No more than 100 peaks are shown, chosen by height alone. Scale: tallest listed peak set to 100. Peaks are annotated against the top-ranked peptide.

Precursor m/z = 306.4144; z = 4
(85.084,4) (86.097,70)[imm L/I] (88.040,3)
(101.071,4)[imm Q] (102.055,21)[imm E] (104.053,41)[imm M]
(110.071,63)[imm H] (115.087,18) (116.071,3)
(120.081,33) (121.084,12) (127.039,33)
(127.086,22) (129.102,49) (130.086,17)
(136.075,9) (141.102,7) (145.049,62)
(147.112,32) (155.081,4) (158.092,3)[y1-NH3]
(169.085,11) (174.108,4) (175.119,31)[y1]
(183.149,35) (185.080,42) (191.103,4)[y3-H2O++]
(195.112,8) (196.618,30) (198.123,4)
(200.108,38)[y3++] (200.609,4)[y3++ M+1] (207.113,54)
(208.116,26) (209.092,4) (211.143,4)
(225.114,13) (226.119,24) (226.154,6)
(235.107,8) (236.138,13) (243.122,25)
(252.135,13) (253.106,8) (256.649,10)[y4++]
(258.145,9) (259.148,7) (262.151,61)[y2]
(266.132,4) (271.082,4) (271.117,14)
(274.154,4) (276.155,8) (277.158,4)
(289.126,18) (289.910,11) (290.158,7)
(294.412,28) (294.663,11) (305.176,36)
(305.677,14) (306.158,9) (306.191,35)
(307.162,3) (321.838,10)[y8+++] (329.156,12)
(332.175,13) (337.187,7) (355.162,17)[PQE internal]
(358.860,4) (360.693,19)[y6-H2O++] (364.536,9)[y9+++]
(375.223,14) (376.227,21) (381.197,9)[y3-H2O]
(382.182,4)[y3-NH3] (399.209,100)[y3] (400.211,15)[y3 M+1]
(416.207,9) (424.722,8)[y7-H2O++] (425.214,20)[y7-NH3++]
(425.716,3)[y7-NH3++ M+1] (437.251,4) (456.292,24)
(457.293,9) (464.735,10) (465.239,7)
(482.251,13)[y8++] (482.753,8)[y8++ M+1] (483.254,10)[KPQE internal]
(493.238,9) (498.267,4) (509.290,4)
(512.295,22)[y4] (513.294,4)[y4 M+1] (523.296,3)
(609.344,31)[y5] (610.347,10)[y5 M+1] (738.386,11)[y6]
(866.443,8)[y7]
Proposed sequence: MKPQEPIHSR
P(correct): 99%
Mods: none; Chemical formula: C52H87N17O15S; Mass error: -0.3 ppm; Share of listed intensity explained: 40%; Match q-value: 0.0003; Measured neutral mass: 1221.628 Da; Residues the ladder does not order: none

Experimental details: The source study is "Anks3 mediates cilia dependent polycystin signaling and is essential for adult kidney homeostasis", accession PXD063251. organism=Mus musculus. The sample: strain: Pkd1 flox/flox; Pax8rtTA; TetOCre; material: primary kidney cell culture; extract: anti-Anks3 immunoprecipitate, 75 kDa gel band. Proteins were proteolysed with trypsin. Instrument of acquisition: Q Exactive Plus.